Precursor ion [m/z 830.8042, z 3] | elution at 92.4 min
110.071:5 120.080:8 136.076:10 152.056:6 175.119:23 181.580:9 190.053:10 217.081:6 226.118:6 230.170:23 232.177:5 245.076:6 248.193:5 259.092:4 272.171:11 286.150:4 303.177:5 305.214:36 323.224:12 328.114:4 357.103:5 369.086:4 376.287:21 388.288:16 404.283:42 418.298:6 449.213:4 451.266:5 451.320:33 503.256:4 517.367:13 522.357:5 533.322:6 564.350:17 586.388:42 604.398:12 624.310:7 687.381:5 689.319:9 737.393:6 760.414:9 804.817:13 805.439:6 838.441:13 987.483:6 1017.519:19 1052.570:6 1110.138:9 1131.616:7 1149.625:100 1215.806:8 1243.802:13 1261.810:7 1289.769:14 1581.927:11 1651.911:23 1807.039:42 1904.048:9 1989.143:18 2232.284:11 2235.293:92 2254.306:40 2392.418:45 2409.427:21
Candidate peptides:
1) [+304.2071]-VLS[+79.9663]PQK[+304.2071]PTITLSAYQR 99%
Modified residues: a TMTpro tag on the N-terminus, phosphorylation on S3 and a TMTpro tag on K6 | Elemental formula: C97[13C]14H187N24[15N]4O33P | Theoretical neutral mass: 2489.3904 Da | Precursor mass error: +0.1 ppm | Share of listed intensity explained: 42% | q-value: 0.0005 | Protein's organism: Mus musculus | Measured neutral mass: 2489.391 Da
Marked peaks:
110.071 5 ?
120.080 8 ?
136.076 10 imm Y
152.056 6 ?
175.119 23 y1
181.580 9 ?
190.053 10 ?
217.081 6 ?
226.118 6 ?
230.170 23 ?
232.177 5 ?
245.076 6 ?
248.193 5 ?
259.092 4 ?
272.171 11 ?
286.150 4 y2-17
303.177 5 y2
305.214 36 tag ion
323.224 12 ?
328.114 4 ?
357.103 5 ?
369.086 4 ?
376.287 21 a1
388.288 16 ?
404.283 42 b1
418.298 6 ?
449.213 4 y3-17
451.266 5 ?
451.320 33 ?
503.256 4 ?
517.367 13 b2
522.357 5 ?
533.322 6 ?
564.350 17 ?
586.388 42 b3-98
604.398 12 ?
624.310 7 y5
687.381 5 ?
689.319 9 ?
737.393 6 y6
760.414 9 ?
804.817 13 ?
805.439 6 ?
838.441 13 y7
987.483 6 ?
1017.519 19 ?
1052.570 6 y9
1110.138 9 ?
1131.616 7 y10-18
1149.625 100 y10
1215.806 8 ?
1243.802 13 b6-98
1261.810 7 ?
1289.769 14 ?
1581.927 11 y11
1651.911 23 ?
1807.039 42 y13
1904.048 9 ?
1989.143 18 y15-98
2232.284 11 ?
2235.293 92 ?
2254.306 40 ?
2392.418 45 ?
2409.427 21 ?

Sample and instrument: This one is from Mus musculus. Experimental condition: material: chondrocytes; extract: phosphopeptide enriched (Fe-NTA); fraction: 12. Digestion enzyme: trypsin. Which instrument? Orbitrap Fusion Lumos.